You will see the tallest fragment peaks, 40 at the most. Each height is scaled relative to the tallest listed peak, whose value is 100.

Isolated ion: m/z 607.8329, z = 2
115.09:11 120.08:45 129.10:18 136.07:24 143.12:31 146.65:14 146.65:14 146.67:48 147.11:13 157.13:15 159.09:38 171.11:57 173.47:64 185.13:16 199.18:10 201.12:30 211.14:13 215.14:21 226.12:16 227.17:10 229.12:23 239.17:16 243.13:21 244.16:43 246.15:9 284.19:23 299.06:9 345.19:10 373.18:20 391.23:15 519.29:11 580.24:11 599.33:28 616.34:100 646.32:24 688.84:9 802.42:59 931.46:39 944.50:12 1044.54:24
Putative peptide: VAIEWPGAFPK (prob. 99%)
Modified residues: none
Calculated mass: 1213.6495 Da
Precursor mass error: +1.4 ppm
Share of listed intensity explained: 62%
Bond coverage: 8 of 10
Organism: Labeo rohita
Observed mass: 1213.651 Da
What each peak is:
120.08	immonium F
129.10	y1-H2O
143.12	a2
147.11	y1
157.13	int(AI-CO)
159.09	immonium W
171.11	b2
185.13	int(AI)
215.14	int(IE-CO)
226.12	int(PGA)
243.13	int(IE)
244.16	y2
284.19	b3
373.18	int(PGAF)
391.23	y3
519.29	y5
616.34	y6
802.42	y7
931.46	y8
1044.54	y9

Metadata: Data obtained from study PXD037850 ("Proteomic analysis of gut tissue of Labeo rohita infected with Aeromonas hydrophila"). Derived from Labeo rohita. Recorded for this sample: material: intestine tissue; treatment: vehicle (PBS injection); time: 48 hours post infection. Digested with trypsin. Acquired on Orbitrap Fusion with HCD.